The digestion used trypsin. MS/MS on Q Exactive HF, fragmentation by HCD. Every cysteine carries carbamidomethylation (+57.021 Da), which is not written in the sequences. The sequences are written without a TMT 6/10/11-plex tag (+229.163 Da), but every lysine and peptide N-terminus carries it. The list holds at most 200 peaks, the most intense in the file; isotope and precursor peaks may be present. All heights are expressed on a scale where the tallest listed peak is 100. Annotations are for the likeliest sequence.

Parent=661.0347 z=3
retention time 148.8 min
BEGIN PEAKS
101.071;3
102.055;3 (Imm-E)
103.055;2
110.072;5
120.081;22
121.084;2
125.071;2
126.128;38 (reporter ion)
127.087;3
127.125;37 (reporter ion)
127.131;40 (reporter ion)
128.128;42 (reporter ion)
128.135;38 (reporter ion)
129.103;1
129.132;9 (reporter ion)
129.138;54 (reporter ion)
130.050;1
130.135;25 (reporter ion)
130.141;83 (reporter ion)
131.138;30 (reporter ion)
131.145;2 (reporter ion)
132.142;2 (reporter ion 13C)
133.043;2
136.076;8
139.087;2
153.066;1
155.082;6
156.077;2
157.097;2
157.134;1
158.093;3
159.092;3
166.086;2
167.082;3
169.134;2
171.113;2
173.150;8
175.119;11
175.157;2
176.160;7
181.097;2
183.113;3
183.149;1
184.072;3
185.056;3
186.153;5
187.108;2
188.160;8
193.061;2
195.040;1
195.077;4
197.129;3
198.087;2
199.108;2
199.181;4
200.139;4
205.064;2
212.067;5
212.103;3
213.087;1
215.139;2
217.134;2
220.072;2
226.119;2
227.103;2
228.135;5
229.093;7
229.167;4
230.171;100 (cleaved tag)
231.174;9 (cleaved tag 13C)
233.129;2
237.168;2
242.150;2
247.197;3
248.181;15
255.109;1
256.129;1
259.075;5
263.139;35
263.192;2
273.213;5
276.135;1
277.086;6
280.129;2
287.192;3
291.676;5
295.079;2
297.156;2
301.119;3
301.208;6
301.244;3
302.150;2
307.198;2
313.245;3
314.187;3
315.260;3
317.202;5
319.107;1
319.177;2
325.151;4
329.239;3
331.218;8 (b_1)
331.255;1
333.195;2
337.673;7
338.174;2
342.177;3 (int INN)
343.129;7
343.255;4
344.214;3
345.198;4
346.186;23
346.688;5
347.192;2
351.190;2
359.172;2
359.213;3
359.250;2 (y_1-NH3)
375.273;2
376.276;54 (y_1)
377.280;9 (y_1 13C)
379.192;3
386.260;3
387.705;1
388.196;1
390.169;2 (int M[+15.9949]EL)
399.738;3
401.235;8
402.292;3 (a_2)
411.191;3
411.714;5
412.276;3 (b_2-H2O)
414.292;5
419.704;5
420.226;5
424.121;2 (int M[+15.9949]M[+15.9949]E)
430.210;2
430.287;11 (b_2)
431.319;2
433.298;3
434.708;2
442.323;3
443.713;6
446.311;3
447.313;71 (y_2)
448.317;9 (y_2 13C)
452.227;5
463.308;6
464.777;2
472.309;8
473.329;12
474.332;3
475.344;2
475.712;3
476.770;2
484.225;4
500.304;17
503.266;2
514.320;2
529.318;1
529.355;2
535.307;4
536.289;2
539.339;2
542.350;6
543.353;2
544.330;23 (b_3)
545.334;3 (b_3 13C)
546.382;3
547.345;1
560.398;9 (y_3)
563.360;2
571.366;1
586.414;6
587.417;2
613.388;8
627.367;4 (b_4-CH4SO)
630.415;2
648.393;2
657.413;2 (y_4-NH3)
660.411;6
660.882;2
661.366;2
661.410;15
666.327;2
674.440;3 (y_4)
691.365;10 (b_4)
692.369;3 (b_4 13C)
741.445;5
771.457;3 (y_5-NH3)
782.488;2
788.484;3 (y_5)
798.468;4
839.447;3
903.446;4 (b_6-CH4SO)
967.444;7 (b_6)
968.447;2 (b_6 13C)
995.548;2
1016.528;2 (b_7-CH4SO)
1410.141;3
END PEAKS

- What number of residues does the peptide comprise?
  It contains 13 residues.

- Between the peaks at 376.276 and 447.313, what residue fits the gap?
  The observed gap, 71.037, agrees with the residue mass of alanine (A), 71.037.

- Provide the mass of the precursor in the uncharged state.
  1980.082 Da; that is (m/z − 1.00728) times 3.

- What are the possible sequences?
  TVNM[+15.9949]M[+15.9949]ELINNIAK [confident, 99%]

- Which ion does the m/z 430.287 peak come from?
  It is b_2 at m/z 430.287: the first 2 residues (TV), charge 1+.